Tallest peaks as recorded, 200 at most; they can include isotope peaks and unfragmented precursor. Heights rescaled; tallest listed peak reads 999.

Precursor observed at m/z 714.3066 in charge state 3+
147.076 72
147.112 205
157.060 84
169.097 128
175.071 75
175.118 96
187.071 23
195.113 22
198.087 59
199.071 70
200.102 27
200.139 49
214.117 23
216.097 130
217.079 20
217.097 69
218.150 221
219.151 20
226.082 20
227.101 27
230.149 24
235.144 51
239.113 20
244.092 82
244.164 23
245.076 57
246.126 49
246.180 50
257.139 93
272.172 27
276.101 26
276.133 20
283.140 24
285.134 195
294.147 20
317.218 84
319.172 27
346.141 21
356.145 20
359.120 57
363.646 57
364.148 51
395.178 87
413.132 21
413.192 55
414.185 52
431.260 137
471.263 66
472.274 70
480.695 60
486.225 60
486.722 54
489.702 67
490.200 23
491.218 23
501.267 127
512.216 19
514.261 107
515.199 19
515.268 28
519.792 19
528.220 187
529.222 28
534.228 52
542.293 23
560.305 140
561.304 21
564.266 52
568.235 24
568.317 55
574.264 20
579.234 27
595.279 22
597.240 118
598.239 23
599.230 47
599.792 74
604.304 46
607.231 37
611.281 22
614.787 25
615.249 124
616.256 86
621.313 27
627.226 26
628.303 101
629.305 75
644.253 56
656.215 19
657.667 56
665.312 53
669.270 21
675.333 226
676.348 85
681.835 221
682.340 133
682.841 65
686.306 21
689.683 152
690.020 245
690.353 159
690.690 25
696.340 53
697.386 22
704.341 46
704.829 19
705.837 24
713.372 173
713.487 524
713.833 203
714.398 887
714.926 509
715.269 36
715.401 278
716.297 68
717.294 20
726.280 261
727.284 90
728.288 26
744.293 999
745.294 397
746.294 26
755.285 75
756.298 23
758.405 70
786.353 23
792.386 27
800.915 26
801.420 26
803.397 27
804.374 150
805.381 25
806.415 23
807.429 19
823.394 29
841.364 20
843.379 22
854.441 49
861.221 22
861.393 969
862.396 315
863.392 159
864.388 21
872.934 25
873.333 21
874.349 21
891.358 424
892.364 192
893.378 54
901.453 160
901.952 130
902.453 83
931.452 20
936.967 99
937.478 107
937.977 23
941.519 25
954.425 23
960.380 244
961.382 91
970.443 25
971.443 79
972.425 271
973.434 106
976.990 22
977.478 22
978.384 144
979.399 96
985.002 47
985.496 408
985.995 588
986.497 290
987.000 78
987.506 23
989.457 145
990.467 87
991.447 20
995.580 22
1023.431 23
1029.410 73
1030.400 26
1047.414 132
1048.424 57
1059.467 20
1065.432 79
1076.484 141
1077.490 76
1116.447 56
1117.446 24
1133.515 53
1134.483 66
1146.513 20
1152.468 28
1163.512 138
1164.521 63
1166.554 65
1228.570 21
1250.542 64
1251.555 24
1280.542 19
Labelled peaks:
147.112 → y_1 +K
218.150 → y_2 +A
317.218 → y_3 +V
431.260 → y_4 +N
560.305 → y_5 +E
675.333 → y_6 +D
804.374 → y_7 +E
861.393 → y_8 +G
989.457 → y_9 +Q
1076.484 → y_10 +S
1163.512 → y_11 +S
1250.542 → y_12 +S
285.134 → b_2 +HF
413.192 → b_3 +Q
528.220 → b_4 +D
615.249 → b_5 +S
744.293 → b_6 +E
891.358 → b_7 +F
978.384 → b_8 +S
489.702 → b_8++
1065.432 → b_9 +S
1152.468 → b_10 +S
669.270 → b_12++ +QG
200.139 → y_2-H2O
542.293 → y_5-H2O
786.353 → y_7-H2O
843.379 → y_8-H2O
971.443 → y_9-H2O
972.425 → y_9-NH3
486.225 → y_9-H2O++
1059.467 → y_10-NH3
395.178 → b_3-H2O
597.240 → b_5-H2O
726.280 → b_6-H2O
363.646 → b_6-H2O++
874.349 → b_7-NH3
960.380 → b_8-H2O
480.695 → b_8-H2O++
1047.414 → b_9-H2O
257.139 → a_2
716.297 → a_6
147.076 → int(SS-CO)
157.060 → int(SS-H2O)
175.071 → int(SS)
187.071 → int(GE)
198.087 → int(SQ-H2O)
214.117 → int(NV)
216.097 → int(SQ)
244.092 → int(QD)
245.076 → int(ED)
276.133 → int(FQ)
346.141 → int(SEF-H2O)
359.120 → int(DEN)
364.148 → int(SEF)
219.151 → y_2 13C
486.722 → y_9-H2O++ 13C
490.200 → b_8++ 13C
529.222 → b_4 13C
561.304 → y_5 13C
598.239 → b_5-H2O 13C
616.256 → b_5 13C
717.294 → a_6 13C
727.284 → b_6-H2O 13C
728.288 → b_6-H2O 13C2
745.294 → b_6 13C
746.294 → b_6 13C2
805.381 → y_7 13C
862.396 → y_8 13C
863.392 → y_8 13C2
864.388 → y_8 13C3
892.364 → b_7 13C
961.382 → b_8-H2O 13C
973.434 → y_9-NH3 13C
990.467 → y_9 13C
1048.424 → b_9-H2O 13C
1077.490 → y_10 13C
1164.521 → y_11 13C
1251.555 → y_12 13C
Assignment: HFQDSEFSSSQGEDENVAK
Confidence: 99%
Close rivals: n/a
Mods: none
Elemental formula: C89H129N25O37
Calculated monoisotopic mass: 2139.8981 Da
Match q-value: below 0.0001
Neutral mass: 2139.898 Da
Order not shown by the fragments: H1-F2

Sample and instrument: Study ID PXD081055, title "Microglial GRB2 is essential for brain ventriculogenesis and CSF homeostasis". The sample material stems from Mus musculus. Sample details: material: whole brain; genotype: wild type (Grb2 fl/fl control). Digestion protease: trypsin. Acquisition details: instrument Q Exactive Plus, fragmentation HCD.